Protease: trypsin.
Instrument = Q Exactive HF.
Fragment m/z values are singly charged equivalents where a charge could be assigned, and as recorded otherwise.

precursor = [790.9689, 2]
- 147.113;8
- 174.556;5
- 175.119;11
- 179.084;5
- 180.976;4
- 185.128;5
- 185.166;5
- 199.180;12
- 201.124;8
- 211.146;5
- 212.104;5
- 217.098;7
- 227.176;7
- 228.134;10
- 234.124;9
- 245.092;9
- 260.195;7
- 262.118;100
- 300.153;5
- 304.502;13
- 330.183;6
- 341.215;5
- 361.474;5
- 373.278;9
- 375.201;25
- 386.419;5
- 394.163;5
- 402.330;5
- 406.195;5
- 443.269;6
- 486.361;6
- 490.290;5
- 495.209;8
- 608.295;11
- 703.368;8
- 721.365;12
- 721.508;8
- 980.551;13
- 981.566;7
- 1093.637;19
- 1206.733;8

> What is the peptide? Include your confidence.
FNILLTTYEILLK
Probability correct: 99%

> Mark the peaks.
147.113  y1
199.180  internal IL-CO
227.176  internal IL
228.134  internal NI
234.124  a2
245.092  b2-NH3
260.195  y2
262.118  b2
341.215  internal NIL
373.278  y3
375.201  b3
406.195  internal YEI
486.361  y4
495.209  internal TTYE
980.551  y8
1093.637  y9
1206.733  y10

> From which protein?
Chromodomain-helicase-DNA-binding protein 1 (CHD1, O14646), residues 586 to 598.

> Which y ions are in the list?
y1, y2, y3, y4, y8, y9 and y10.

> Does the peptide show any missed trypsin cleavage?
Zero missed sites.